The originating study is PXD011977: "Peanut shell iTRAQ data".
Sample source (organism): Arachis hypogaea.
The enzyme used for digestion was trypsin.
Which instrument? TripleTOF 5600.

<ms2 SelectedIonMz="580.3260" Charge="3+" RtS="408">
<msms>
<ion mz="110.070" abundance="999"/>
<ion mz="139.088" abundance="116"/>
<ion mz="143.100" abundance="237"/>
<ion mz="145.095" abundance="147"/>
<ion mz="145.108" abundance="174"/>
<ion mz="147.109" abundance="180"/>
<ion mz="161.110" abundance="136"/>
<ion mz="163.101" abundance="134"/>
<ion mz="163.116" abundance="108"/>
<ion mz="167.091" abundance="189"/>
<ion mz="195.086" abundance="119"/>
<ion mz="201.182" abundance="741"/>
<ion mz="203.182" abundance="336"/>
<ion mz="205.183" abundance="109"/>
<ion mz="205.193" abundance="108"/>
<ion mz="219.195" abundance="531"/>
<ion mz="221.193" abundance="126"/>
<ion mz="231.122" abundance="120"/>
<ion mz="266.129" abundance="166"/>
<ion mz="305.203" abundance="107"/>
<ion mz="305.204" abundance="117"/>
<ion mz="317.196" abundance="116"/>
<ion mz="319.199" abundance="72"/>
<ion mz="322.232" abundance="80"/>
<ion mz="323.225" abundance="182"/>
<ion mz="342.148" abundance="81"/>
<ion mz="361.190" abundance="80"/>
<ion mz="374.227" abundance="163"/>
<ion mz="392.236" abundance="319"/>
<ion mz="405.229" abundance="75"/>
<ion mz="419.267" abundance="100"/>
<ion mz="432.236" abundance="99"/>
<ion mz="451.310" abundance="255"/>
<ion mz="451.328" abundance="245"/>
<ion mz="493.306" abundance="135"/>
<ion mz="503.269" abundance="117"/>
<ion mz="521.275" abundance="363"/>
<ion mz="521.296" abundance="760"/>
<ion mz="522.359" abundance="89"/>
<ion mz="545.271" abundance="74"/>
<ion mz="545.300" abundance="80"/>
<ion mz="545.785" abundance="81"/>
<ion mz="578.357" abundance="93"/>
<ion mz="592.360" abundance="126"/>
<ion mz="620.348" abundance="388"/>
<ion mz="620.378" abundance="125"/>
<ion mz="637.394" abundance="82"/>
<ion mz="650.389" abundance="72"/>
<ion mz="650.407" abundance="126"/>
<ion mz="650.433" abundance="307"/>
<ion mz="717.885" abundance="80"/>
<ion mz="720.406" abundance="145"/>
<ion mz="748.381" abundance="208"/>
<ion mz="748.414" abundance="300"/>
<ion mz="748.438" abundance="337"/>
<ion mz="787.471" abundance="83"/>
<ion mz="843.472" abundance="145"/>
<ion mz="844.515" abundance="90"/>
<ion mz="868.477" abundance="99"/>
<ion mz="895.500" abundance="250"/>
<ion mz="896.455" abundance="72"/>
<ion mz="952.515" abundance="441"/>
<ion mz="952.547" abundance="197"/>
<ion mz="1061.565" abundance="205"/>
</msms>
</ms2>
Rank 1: [+304.2054]-SEVQFGHAGAK[+304.2054] (99%)
Share of listed intensity explained: 32%
Backbone bonds with an ion: 8 of 10
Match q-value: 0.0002
Order taken from the database: S1-E2, A8-G9
Annotated peaks: 110.070 -> H immonium; 521.296 -> b2; 952.515 -> b6; 620.348 -> b3; 748.414 -> b4; 451.310 -> y1; 895.500 -> b5; 592.360 -> a3; 650.407 -> y4; 503.269 -> b2-H2O; 317.196 -> y4-NH3^2; 522.359 -> y2; 787.471 -> y5